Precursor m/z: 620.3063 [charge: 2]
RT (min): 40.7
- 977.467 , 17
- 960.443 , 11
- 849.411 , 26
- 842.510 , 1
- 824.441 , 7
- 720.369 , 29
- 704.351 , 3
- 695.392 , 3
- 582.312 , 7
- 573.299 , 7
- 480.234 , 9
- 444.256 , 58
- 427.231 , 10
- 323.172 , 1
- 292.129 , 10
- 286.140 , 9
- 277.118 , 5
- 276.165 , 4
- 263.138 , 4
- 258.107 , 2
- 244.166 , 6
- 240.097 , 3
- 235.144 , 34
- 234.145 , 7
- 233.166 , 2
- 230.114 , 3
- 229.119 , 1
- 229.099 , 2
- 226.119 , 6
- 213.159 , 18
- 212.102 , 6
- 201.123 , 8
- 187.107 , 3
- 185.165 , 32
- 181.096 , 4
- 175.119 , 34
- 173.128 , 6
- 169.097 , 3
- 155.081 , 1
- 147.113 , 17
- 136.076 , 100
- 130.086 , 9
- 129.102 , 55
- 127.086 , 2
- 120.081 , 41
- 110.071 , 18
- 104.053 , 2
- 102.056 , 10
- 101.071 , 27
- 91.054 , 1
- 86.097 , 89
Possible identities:
#1 VYQEFEPATR: confident, 99%
Modified residues: none | Theoretical neutral mass: 1238.5932 Da | Precursor mass error: +3.9 ppm | Bond coverage: 7 of 9 | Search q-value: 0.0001 | Neutral mass: 1238.598 Da | Residues the ladder does not order: V1-Y2, P7-A8
Annotated peaks: 101.071 -> Imm-Q, 102.056 -> Imm-E, 120.081 -> Imm-F, 136.076 -> Imm-Y, 169.097 -> int. PA, 175.119 -> y(1)+, 230.114 -> int. QE-CO, 235.144 -> a(2)+, 240.097 -> int. QE-H2O, 258.107 -> int. QE, 263.138 -> b(2)+, 276.165 -> y(2)+, 277.118 -> int. EF, 292.129 -> int. YQ, 427.231 -> y(4)-NH3+, 444.256 -> y(4)+, 480.234 -> y(8)-H2O++, 573.299 -> y(5)+, 720.369 -> y(6)+, 849.411 -> y(7)+, 960.443 -> y(8)-NH3+, 977.467 -> y(8)+

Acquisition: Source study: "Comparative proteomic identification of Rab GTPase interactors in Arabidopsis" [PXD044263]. The sample was prepared from Arabidopsis thaliana. Sample details: strain: Col-0; material: roots; treatment: naphthyl acetic acid; dose: 5 µM; time: 3 days after treatment (17 days growth); medium: 0.3x Murashige and Skoog, 1% sucrose, liquid; extract: anti-GFP co-immunoprecipitation of crosslinked microsomes. The protein sample was treated with trypsin for digestion. Instrument: Q Exactive.